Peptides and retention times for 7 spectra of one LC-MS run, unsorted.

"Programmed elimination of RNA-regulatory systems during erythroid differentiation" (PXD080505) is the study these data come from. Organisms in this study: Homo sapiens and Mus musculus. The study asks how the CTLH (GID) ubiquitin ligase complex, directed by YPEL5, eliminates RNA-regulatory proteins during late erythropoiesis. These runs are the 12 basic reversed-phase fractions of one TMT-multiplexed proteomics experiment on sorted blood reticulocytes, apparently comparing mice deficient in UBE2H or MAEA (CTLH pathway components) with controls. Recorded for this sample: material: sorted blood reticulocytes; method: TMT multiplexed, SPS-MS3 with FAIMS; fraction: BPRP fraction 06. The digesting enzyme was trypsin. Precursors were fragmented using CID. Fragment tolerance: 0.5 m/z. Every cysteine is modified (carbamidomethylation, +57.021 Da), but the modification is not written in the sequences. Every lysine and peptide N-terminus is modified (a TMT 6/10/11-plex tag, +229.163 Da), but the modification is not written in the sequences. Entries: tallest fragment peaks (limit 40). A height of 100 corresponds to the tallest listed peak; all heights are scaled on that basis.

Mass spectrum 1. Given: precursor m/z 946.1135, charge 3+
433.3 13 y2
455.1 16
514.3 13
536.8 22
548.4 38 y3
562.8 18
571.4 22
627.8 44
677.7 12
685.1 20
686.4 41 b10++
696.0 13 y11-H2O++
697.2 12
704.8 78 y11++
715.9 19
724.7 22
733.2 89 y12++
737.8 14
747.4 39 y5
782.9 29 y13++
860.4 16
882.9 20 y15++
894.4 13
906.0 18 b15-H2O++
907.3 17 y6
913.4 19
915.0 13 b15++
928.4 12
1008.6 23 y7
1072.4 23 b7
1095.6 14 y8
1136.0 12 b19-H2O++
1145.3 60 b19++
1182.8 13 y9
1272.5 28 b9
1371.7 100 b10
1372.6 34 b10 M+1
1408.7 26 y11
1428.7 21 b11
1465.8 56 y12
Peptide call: FSCNNGYSLVGPESSTCQADGK
Certainty: 99%
Elution time: 48.1 minutes

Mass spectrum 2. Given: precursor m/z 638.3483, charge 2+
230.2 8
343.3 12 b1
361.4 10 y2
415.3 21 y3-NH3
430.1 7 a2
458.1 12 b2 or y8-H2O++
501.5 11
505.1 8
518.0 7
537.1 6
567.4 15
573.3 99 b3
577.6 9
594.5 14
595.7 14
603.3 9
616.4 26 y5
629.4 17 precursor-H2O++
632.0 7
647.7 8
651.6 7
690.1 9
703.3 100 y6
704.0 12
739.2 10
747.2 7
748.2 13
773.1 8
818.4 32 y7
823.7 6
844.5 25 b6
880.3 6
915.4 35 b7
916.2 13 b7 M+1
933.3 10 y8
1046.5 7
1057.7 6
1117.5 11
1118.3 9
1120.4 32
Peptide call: LDDSLAAWR
Certainty: 99%
Elution time: 54.0 minutes

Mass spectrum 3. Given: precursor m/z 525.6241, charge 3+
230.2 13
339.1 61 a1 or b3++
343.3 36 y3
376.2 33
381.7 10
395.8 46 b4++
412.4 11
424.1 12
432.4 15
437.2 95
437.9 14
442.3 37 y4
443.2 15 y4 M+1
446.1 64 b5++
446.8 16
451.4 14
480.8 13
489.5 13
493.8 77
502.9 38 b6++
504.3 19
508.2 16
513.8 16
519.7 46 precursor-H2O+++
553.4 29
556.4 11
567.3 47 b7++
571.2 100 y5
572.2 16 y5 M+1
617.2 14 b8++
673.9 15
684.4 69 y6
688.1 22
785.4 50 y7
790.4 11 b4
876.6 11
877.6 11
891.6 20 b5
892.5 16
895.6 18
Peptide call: HYM[Oxidation]ITLEVPAR
Certainty: 99%
Elution time: 44.9 minutes

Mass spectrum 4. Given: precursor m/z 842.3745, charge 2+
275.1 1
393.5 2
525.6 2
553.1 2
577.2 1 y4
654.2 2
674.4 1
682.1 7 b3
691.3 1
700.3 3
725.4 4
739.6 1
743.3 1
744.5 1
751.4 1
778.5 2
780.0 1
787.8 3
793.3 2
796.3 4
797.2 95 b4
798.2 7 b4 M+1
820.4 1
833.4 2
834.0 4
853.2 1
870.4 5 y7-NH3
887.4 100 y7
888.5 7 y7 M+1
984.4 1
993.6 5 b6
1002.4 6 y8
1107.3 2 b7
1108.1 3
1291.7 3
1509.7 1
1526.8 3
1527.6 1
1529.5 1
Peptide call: YCEDPVNCNQR
Certainty: 99%
Elution time: 10.2 minutes

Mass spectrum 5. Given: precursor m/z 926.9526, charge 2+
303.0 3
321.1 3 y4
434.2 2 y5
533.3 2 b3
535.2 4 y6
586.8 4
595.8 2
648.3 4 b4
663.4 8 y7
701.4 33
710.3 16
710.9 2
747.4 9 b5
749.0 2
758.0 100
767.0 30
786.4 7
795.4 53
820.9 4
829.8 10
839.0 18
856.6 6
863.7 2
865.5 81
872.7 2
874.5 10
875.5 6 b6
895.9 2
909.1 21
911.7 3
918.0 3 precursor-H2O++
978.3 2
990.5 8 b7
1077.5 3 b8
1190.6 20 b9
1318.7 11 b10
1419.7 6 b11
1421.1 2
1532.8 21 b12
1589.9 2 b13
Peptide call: DSTDVQDSLQTLGSAS
Certainty: 99%
Elution time: 43.9 minutes

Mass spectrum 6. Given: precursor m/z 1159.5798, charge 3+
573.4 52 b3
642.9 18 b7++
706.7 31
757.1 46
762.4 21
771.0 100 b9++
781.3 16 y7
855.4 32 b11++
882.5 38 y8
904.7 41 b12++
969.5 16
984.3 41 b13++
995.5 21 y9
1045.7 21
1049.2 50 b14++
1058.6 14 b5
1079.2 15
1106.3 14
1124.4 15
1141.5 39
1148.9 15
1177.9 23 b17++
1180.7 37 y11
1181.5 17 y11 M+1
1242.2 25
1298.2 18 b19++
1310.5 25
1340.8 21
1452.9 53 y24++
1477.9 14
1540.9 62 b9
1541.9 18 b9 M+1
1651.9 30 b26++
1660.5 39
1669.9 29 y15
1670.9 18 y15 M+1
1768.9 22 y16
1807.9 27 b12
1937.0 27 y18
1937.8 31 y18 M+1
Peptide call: VEDKQPEQQPAVCEAEGQLTSTSETTR
Certainty: 99%
Elution time: 37.3 minutes

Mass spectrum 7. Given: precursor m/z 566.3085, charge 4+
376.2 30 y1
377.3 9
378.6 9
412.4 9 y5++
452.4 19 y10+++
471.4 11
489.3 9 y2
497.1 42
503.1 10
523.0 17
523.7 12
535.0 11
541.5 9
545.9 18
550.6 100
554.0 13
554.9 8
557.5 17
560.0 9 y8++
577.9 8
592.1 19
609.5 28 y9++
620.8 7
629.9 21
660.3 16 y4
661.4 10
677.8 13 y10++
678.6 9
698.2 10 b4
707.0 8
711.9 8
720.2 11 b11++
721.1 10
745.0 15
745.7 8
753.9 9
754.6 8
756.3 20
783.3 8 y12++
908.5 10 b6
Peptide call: M[Oxidation]GYTPLHVASHYGNIK
Certainty: 99%
Elution time: 37.6 minutes